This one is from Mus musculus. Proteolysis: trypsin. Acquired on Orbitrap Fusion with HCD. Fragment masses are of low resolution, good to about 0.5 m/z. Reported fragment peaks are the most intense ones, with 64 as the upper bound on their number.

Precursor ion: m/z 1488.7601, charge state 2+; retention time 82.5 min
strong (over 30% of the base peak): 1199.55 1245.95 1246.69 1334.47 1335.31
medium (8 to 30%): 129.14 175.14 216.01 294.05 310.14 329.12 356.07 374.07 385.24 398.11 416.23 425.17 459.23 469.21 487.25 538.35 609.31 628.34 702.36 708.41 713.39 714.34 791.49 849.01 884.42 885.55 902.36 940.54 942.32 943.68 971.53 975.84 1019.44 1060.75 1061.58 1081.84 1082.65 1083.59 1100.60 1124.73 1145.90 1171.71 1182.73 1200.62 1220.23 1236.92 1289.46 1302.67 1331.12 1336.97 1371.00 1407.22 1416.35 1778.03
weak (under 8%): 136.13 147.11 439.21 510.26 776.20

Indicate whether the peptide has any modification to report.
No, nothing to report.

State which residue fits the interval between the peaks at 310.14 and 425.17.
The match is aspartate (D): gap 115.03, residue mass 115.03.

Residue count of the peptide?
It has 28 residues.

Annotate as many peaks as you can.
m/z 147.11: y1 +K
m/z 310.14: y2 +Y
m/z 425.17: y3 +D
m/z 538.35: y4 +L
m/z 609.31: y5 +A
m/z 708.41: y6 +V
m/z 940.54: y8 +CE
m/z 1124.73: y10 +AI
m/z 791.49: y14(2+)
m/z 1778.03: y16 +PV
m/z 1245.95: y22(2+)
m/z 1302.67: y23(2+) +I
m/z 374.07: b5
m/z 487.25: b6 +I
m/z 884.42: b9 +PYH
m/z 971.53: b10 +S
m/z 1100.60: b11 +E
m/z 1199.55: b12 +V
m/z 1220.23: b24(2+)
m/z 1334.47: b26(2+) +LD
m/z 129.14: y1-H2O
m/z 469.21: b6-H2O
m/z 1082.65: b11-H2O
m/z 459.23: a6
m/z 136.13: imm Y
m/z 885.55: b9 13C
m/z 1083.59: b11-H2O 13C
m/z 1200.62: b12 13C

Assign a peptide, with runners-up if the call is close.
* SAASGIPYHSEVPVSLKEAICEVALDYK | 0.99

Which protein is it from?
Spectrin beta chain, non-erythrocytic 1 (Sptbn1, Q62261), residues 2241 to 2268.

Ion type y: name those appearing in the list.
y1, y2, y3, y4, y5, y6, y8, y10, y14, y16, y22 and y23.

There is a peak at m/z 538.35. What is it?
m/z 538.35: y4, the last 4 residues (LDYK), charge 1+.